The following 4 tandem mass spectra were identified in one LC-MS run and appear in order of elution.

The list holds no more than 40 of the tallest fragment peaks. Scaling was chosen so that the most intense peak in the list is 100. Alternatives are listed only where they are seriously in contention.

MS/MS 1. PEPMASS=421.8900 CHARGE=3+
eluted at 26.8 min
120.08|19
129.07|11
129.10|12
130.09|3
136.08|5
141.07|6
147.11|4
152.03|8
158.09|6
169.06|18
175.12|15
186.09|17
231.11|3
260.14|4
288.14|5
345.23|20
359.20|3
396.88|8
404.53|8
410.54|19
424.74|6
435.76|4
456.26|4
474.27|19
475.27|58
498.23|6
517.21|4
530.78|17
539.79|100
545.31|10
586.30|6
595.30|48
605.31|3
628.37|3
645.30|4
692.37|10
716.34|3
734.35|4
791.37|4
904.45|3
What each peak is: 120.08: immonium F, 158.09: a2, 169.06: b2-NH3, 175.12: y1, 186.09: b2, 345.23: y3, 424.74: y7²⁺, 456.26: y4-H2O, 474.27: y4, 475.27: y8²⁺, 530.78: y9-H2O²⁺, 539.79: y9²⁺, 545.31: y5, 595.30: y10-NH3²⁺, 692.37: y6
Best hit: GQETRFAEGIR (prob. 90%)
Backbone bonds with an ion: 8 of 10; Protein match: Fibulin-7 (FBLN7, Q53RD9); Species: Homo sapiens

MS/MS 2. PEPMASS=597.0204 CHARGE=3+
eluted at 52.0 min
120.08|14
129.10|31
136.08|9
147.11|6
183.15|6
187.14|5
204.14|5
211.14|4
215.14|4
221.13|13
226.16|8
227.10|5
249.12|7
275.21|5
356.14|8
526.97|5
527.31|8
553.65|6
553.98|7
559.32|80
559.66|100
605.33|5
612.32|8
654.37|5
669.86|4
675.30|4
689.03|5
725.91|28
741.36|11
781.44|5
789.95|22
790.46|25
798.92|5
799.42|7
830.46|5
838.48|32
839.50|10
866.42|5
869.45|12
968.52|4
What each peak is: 120.08: immonium F, 129.10: y1-H2O, 147.11: y1, 183.15: a2, 204.14: y2, 211.14: b2, 526.97: y13³⁺, 527.31: y13³⁺ isotope, 559.32: y14³⁺, 559.66: y14³⁺ isotope, 605.33: y10²⁺, 612.32: y5, 725.91: y12²⁺, 741.36: y6, 781.44: y13-NH3²⁺, 789.95: y13²⁺, 790.46: y13²⁺ isotope, 838.48: y14²⁺, 869.45: y7, 968.52: y8
Best hit: IPKIQQLVKEFFNGK (prob. 99%)
Backbone bonds with an ion: 10 of 14; Protein match: Endoplasmic reticulum chaperone BiP (HSPA5, P11021); Species: Homo sapiens

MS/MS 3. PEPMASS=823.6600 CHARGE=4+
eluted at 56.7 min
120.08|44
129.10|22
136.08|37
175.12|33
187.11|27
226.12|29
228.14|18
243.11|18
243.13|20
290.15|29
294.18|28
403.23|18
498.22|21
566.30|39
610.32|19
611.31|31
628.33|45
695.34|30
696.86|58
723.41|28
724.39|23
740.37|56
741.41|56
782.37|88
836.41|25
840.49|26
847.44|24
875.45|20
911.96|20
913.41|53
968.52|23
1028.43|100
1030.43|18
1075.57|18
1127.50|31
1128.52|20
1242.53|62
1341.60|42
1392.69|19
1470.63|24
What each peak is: 136.08: immonium Y, 175.12: y1, 226.12: int PQ, 228.14: int VQ, 243.11: int QN, 243.13: int LE, 290.15: y2, 403.23: y3, 498.22: b5-NH3, 566.30: y4, 610.32: b6-H2O, 611.31: b6-NH3, 628.33: b6, 695.34: y5, 723.41: b7-H2O, 724.39: b7-NH3, 741.41: b7, 782.37: y6, 840.49: b8, 913.41: y7, 1028.43: y8, 1127.50: y9, 1242.53: y10, 1341.60: y11, 1470.63: y12
Best hit: QTGDLILVQNLEGPQTLEVDVDMSEYLDR via the M+1 peak (prob. 85%)
Backbone bonds with an ion: 15 of 28; Protein match: Fibulin-7 (FBLN7, Q53RD9); Species: Homo sapiens

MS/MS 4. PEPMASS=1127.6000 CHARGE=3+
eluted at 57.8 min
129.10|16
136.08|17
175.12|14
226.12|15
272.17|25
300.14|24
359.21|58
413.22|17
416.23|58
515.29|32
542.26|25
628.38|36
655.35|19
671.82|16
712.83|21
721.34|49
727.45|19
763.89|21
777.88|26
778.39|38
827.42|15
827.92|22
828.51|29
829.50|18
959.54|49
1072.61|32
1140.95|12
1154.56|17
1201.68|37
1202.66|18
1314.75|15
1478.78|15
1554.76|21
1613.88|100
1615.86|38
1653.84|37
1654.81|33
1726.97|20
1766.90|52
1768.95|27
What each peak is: 136.08: immonium Y, 175.12: y1, 272.17: y2, 300.14: int PMA, 359.21: y3, 413.22: int LPMA, 416.23: y4, 515.29: y5, 542.26: int PMALE, 628.38: y6, 655.35: int PMALEL, 712.83: b13-NH3²⁺, 721.34: b13²⁺, 727.45: y7, 777.88: b14²⁺, 778.39: b14²⁺ isotope, 827.42: b15²⁺, 827.92: b15²⁺ isotope, 828.51: y8, 959.54: y9, 1072.61: y10, 1201.68: y11, 1314.75: y12, 1554.76: b14, 1613.88: y15, 1653.84: b15, 1726.97: y16, 1766.90: b16
Best hit: VNLIGEHTDYNQGLVLPMALELMTVLVGSPR via the M+1 peak (prob. 90%)
Backbone bonds with an ion: 16 of 30; Protein match: Galactokinase (GALK1, P51570); Species: Homo sapiens

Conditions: The biological source of the sample is Homo sapiens. Enzyme: trypsin. Fragmentation = HCD.